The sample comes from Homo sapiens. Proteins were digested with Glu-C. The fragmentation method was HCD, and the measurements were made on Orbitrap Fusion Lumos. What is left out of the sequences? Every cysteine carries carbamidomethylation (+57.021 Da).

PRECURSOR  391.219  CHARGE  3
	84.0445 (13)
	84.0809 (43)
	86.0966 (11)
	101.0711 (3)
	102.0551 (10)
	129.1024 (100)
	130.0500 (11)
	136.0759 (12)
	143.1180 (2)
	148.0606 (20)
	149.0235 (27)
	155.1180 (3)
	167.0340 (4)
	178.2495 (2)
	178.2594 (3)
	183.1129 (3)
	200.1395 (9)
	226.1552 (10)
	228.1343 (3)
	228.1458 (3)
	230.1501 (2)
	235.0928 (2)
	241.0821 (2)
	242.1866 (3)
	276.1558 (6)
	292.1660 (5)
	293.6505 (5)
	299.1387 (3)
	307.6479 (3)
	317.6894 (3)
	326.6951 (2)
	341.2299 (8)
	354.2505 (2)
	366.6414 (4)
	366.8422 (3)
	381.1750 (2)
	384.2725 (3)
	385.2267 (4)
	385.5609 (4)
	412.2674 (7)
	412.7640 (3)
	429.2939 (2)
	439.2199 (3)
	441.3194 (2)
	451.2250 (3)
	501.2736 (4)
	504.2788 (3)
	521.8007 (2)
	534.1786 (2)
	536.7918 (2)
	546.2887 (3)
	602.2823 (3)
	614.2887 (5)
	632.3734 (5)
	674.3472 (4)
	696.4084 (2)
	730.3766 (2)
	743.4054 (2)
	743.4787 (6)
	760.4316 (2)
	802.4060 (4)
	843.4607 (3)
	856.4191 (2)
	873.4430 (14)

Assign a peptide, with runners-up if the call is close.
VAKAQQLREE (0.99)

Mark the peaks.
148.0606 y1, 546.2887 y4, 674.3472 y5, 802.4060 y6, 873.4430 y7, 501.2736 y8(2+), 536.7918 y9(2+), 130.0500 y1-H2O, 856.4191 y7-NH3, 143.1180 a2, 84.0445 imm(E-H2O), 84.0809 imm(K-NH3), 86.0966 imm(L/I), 101.0711 imm(Q), 102.0551 imm(E)

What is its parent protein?
Plectin (PLEC, Q15149), residues 2661 to 2670.

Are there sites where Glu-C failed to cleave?
Cleavage did not occur after E9; the total is 1.